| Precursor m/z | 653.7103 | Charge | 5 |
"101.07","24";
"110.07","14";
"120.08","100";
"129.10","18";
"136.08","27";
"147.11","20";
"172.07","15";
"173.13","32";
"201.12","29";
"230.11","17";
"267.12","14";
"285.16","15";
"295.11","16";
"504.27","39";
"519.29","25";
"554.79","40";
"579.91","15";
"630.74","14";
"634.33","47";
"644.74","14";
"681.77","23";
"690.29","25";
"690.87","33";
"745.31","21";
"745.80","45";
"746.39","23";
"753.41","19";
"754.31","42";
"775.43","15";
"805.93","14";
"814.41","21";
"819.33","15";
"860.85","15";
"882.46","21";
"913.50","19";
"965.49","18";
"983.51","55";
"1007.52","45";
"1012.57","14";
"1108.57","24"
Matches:
#1 QQHEMC(+57.02)LNHSNQFTQLGNITETTKFEK isolated at M+1, 85%
From protein: Coiled-coil and C2 domain-containing protein 1A (CC2D1A, Q6P1N0); Organism: Homo sapiens; Precursor neutral mass: 3263.515 Da (M+1 peak)
Peak identities: 101.07 [a1]; 110.07 [imm(H)]; 120.08 [imm(F)]; 129.10 [y1-H2O]; 147.11 [y1]; 172.07 [internal-GN]; 230.11 [internal-TQ]; 285.16 [internal-LGN]; 634.33 [y11²⁺]; 681.77 [b11-NH3²⁺]; 690.29 [b11²⁺]; 690.87 [y12²⁺]; 745.31 [b12-H2O²⁺]; 745.80 [b12-NH3²⁺]; 746.39 [y13-NH3²⁺]; 753.41 [y6]; 754.31 [b12²⁺]; 819.33 [b13-NH3²⁺]; 882.46 [y7]; 965.49 [y8-H2O]; 983.51 [y8]

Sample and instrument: Biological source: Homo sapiens. The sample: material: kidney tissue; method: LC-MS/MS, Q Exactive HF. The enzyme used for digestion was trypsin. The technique used to fragment the peptides was HCD.